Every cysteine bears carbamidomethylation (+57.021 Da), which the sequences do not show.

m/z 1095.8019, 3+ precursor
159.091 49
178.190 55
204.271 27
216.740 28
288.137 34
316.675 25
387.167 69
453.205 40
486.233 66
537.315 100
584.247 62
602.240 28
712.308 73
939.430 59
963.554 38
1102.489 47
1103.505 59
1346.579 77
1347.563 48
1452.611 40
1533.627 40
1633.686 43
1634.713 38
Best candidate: (-17.03)-QQFVEYDKNSDDTVTWDEYNIQMYDR - 90%
Formula: C144H201N35O52S; Monoisotopic mass: 3284.3881 Da; Error: -1.3 ppm; Share of listed intensity explained: 58%; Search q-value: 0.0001; From protein: Reticulocalbin-2 (RCN2, Q14257); Location: 104-129
Annotated peaks: 159.091 -> Imm-W, 387.167 -> b3, 453.205 -> y3, 486.233 -> b4, 584.247 -> y4, 712.308 -> y5, 939.430 -> y7, 1102.489 -> y8, 1346.579 -> y10, 1452.611 -> b12, 1633.686 -> y12, 1634.713 -> b14-H2O

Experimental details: The sample material stems from Homo sapiens. Experimental condition: material: retinal pigment epithelium, organelle-enriched fraction; clinical group: early AMD (Minnesota Grading System stage 2). The enzyme used for digestion was trypsin. Which instrument? Orbitrap Fusion Lumos.